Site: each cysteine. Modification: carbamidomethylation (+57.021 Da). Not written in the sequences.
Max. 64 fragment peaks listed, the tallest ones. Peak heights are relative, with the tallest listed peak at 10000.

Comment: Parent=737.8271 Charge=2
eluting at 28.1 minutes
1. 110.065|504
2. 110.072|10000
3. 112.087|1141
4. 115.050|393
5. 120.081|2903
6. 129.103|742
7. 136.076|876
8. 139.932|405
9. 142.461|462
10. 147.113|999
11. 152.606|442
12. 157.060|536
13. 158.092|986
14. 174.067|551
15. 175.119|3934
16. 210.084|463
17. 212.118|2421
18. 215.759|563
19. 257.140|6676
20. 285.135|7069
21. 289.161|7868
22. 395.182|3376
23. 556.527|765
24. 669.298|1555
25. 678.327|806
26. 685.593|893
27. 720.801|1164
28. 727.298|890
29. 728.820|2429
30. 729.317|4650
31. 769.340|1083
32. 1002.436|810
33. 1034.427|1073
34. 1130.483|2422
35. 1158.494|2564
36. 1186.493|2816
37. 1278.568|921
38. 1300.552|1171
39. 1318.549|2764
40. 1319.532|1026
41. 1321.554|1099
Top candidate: unassigned

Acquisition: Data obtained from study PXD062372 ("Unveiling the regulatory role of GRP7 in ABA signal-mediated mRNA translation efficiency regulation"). Sampled organism(s): Arabidopsis thaliana. Digestion enzyme: trypsin. Fragmentation = HCD.